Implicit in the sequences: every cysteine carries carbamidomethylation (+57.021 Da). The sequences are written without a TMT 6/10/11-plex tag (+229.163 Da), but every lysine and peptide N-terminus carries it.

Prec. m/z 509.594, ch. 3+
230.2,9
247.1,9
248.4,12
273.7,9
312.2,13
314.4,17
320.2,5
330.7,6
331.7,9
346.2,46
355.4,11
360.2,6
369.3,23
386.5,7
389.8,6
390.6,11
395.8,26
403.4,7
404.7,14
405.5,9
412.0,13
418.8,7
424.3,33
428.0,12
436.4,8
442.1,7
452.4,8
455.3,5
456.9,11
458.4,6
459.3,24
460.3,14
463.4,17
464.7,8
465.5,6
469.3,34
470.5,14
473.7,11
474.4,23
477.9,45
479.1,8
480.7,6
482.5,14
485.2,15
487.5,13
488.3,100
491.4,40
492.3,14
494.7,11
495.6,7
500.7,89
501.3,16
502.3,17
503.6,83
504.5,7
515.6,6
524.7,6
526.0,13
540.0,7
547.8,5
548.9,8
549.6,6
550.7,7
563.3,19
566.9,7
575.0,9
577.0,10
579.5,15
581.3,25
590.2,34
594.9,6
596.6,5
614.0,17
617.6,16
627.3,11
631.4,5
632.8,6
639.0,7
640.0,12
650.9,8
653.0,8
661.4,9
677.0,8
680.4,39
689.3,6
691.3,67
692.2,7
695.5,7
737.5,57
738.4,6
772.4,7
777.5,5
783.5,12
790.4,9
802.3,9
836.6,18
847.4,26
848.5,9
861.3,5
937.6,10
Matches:
1) SYTVGVTMM[Oxidation]HR - 95%
Modified residues: oxidation on M9; Molecular formula: C62[13C]4H108N17[15N]O19S2; Calculated mass: 1525.7584 Da; Explained intensity: 39%; Backbone bonds with an ion: 8 of 10; Precursor neutral mass: 1525.760 Da; Order not shown by the fragments: S1-T3
Interpreted peaks:
y2+	312.2
y3+	459.3
y4+	590.2
y5+	691.3
y5++	346.2
y6+	790.4
y6++	395.8
y7+	847.4
y7++	424.3
b3+	581.3
b4+	680.4
b5+	737.5
b5++	369.3
b6++	418.8
b7+	937.6
b7++	469.3
b10++	677.0
y6-H2O+	772.4
b8-H2O++	526.0
a2+	452.4
precursor-H2O+++	503.6
y5+ 13C	692.2
b5+ 13C	738.4
y7+ 13C	848.5

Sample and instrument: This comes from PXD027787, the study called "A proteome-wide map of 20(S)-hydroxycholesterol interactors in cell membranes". This sample is of Mus musculus origin. Sample conditions: strain: NIH3T3; material: cell lysate; extract: biotinylated 20(S)-hydroxycholesterol probe pulldown; method: TMT6plex labelling, real-time search. Proteolysis: trypsin. The peptide ions were fragmented by CID. Fragments were measured at unit resolution, so match them within 0.5 m/z.